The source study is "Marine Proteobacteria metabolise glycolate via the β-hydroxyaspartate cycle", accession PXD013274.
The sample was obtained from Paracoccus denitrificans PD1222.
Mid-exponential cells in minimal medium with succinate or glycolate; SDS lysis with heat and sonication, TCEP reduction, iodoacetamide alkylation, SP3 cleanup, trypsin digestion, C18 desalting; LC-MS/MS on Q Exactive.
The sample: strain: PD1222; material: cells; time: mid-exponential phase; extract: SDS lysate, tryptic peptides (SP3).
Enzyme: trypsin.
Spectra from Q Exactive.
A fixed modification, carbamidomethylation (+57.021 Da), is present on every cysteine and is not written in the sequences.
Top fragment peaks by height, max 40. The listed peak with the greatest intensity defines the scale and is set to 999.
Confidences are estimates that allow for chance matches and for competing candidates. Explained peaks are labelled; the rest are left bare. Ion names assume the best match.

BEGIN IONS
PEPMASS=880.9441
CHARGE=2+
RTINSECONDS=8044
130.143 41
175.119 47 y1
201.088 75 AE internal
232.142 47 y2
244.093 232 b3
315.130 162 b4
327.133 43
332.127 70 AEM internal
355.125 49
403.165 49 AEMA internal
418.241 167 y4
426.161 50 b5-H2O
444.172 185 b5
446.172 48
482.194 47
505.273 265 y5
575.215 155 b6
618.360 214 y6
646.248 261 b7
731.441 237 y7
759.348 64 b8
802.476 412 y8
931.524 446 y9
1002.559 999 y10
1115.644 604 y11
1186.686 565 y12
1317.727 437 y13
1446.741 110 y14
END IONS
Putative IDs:
1. AGDAEMALAEALLSSVGR, probability 99%
Precursor error: -2.2 ppm
Bond coverage: 14 of 17
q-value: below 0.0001
Protein match: Pyrroline-5-carboxylate reductase (proC, A1B446)
Protein positions: 135-152
Taxon: Paracoccus denitrificans
Neutral mass: 1759.874 Da